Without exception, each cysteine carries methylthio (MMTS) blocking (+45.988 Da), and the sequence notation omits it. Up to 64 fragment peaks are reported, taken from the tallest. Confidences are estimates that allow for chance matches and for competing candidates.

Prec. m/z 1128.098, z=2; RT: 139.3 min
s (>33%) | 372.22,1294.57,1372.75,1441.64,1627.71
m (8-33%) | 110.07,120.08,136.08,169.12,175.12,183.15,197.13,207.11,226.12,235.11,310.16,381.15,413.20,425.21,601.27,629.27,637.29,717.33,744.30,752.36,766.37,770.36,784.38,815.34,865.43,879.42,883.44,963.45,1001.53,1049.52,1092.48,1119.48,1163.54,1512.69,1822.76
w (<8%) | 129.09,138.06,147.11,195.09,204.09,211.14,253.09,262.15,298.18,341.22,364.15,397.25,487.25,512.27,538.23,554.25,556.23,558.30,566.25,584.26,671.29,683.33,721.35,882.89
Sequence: VPLSDGNSIPLLGLGTYADPQK (confidence 0.99)
PTMs: none; Formula: C101H163N25O33; Intensity explained: 34%; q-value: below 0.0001; Protein match: Aldo-keto reductase family 1 member D1 (AKR1D1, A0A8V0YD87); Species: Gallus gallus; Measured neutral mass: 2254.181 Da
Assignments:
  136.08 Y immonium
  147.11 y(1)
  197.13 b(2)
  298.18 internal PLS
  341.22 internal LGLG
  372.22 y(3)
  397.25 b(4)
  413.20 internal PLSD
  487.25 y(4)
  512.27 b(5)
  558.30 y(5)
  584.26 internal PLSDGN
  683.33 b(7)
  721.35 y(6)
  752.36 b(8)-H2O
  770.36 b(8)
  865.43 b(9)-H2O
  879.42 y(8)
  1049.52 y(10)
  1372.75 y(13)
Probable co-eluting peptide: SFEAGHDAFMAEFVYEYSR, 2+, precursor 1128.49. Ions: y(1) 175.12, b(2) 235.11, y(2) 262.15, b(3) 364.15, y(3) 425.21, y(4) 554.25, b(6) 629.27, b(7) 744.30, y(7) 963.45, y(9) 1163.54, y(11) 1441.64, y(12) 1512.69, y(13) 1627.71

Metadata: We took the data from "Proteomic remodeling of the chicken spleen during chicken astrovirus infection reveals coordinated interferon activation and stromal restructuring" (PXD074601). Species: Gallus gallus. The sample: strain: specific-pathogen-free White Leghorn; material: spleen; time: 4 days post-infection. Protease for the digest: trypsin. The data come from Q Exactive.